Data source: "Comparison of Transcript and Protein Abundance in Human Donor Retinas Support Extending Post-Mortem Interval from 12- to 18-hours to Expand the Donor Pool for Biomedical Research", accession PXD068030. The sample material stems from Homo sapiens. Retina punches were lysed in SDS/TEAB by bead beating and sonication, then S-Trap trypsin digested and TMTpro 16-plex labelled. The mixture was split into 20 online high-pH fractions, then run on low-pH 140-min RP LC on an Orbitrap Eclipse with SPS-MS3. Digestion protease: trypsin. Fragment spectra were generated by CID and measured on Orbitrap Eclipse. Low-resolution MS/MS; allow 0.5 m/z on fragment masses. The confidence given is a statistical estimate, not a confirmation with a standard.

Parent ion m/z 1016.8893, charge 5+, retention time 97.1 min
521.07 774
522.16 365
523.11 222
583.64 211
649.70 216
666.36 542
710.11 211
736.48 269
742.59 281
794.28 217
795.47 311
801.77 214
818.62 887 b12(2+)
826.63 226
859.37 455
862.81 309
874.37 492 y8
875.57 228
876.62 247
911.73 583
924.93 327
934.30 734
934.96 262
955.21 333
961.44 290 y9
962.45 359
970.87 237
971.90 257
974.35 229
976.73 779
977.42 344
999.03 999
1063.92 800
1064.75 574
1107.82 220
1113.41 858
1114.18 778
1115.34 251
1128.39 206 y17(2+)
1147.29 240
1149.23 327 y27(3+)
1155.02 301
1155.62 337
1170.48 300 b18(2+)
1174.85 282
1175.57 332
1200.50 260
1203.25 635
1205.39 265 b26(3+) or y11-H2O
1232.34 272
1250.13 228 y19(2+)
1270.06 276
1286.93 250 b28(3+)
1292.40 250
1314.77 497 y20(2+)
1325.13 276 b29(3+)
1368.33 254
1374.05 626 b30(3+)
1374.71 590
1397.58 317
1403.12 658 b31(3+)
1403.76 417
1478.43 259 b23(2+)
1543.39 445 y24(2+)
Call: [+304.2071]-FAESTEISELSHNFVMVNLEDEEEPK[+304.2071]DEDFSPDGGYIPR (confidence 90%)
Chemical formula: C211[13C]14H337N49[15N]4O78S
Bond coverage: 11 of 38
From protein: Thioredoxin domain-containing protein 12 (TXNDC12, O95881)
Residues: 76-114
Species: Homo sapiens